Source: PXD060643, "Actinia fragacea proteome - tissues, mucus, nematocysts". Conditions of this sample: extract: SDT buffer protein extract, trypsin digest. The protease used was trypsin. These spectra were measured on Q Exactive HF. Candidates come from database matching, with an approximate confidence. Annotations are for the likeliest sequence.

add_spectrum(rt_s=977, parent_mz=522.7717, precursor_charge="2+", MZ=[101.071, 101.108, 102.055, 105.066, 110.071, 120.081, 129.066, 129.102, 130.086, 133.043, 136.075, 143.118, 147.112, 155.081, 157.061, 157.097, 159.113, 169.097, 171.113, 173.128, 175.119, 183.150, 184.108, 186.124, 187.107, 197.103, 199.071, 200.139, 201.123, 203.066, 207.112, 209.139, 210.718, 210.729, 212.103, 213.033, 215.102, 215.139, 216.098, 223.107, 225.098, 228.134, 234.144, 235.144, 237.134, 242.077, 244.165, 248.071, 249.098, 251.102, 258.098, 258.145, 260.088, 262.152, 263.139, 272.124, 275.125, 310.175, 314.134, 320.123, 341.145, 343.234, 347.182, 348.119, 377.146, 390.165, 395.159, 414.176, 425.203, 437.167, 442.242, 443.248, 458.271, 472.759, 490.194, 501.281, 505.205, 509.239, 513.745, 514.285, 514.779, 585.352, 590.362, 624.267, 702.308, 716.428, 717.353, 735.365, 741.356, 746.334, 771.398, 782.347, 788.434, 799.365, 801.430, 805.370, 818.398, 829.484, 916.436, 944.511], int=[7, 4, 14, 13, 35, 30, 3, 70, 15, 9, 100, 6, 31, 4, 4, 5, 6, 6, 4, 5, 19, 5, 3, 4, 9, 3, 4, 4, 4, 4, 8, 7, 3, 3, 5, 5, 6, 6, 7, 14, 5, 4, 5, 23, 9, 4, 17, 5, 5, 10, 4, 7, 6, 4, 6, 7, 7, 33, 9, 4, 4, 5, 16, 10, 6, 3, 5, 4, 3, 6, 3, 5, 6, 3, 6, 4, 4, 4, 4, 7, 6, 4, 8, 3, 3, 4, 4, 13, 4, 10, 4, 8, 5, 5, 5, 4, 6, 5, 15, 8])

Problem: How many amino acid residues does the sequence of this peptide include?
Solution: 9 residues in total.

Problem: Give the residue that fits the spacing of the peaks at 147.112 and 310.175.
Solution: Measured gap 163.063 versus residue mass 163.063: a match to tyrosine (Y).

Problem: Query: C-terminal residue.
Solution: Residue: lysine (K).

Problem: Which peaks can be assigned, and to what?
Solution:
136.075 → imm Y
129.102 → y(1)-H2O
310.175 → y(2)
147.112 → y(1)
130.086 → y(1)-NH3
916.436 → y(8)
735.365 → b(7)
746.334 → y(6)
437.167 → int(YTGD)
101.108 → a(1)
717.353 → b(7)-H2O
425.203 → y(3)

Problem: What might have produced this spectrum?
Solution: KLGYTGDYK [probable, 95%]

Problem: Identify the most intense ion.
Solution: That's imm Y at m/z 136.075, in other words the immonium ion of tyrosine.

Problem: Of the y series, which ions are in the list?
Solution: y1, y2, y3, y6 and y8.